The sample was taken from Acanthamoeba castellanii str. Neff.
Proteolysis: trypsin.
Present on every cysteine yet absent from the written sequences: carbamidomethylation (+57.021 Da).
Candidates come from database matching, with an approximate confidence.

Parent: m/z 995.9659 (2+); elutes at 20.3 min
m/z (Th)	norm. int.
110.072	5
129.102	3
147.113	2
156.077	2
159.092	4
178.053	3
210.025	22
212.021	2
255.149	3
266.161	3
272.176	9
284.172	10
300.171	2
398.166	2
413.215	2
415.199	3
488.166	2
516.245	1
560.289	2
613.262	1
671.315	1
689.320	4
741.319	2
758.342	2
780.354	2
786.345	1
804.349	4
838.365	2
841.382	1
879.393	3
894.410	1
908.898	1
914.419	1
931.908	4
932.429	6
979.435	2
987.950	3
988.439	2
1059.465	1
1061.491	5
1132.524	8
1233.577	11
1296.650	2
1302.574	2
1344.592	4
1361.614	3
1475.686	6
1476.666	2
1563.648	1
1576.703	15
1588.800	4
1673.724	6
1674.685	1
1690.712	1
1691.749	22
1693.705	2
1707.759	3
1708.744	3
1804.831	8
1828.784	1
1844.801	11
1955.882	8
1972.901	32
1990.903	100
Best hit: WLDTNQTAEKDEFEHK - very strong
Elemental formula: C87H127N23O31
Theoretical neutral mass: 1989.9068 Da
Precursor mass error: +5.2 ppm
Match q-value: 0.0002
From protein: High molecular weight heat shock protein (ACA1_387860, L8GG56)
Protein's organism: Acanthamoeba castellanii
Measured neutral mass: 1989.917 Da
Residues the ladder does not order: none
Interpreted peaks:
y1: 147.113
y2: 284.172
y3: 413.215
y4: 560.289
y5: 689.320
y6: 804.349
y7: 932.429
y8: 1061.491
y9: 1132.524
y10: 1233.577
y11: 1361.614
y12: 1475.686
y13: 1576.703
y14: 1691.749
y15: 1804.831
b2: 300.171
b3: 415.199
b4: 516.245
b6: 758.342
b9: 1059.465
b11: 1302.574
b14: 1707.759
b15: 1844.801
y1-H2O: 129.102
y2-H2O: 266.161
y5-H2O: 671.315
y6-H2O: 786.345
y7-H2O: 914.419
y11-NH3: 1344.592
y13-NH3^2: 780.354
y14-H2O: 1673.724
y15-NH3^2: 894.410
b5-NH3: 613.262
b6-NH3: 741.319
b7-H2O: 841.382
b14-NH3: 1690.712
a2: 272.176
precursor: 1990.903
imm H: 110.072
imm W: 159.092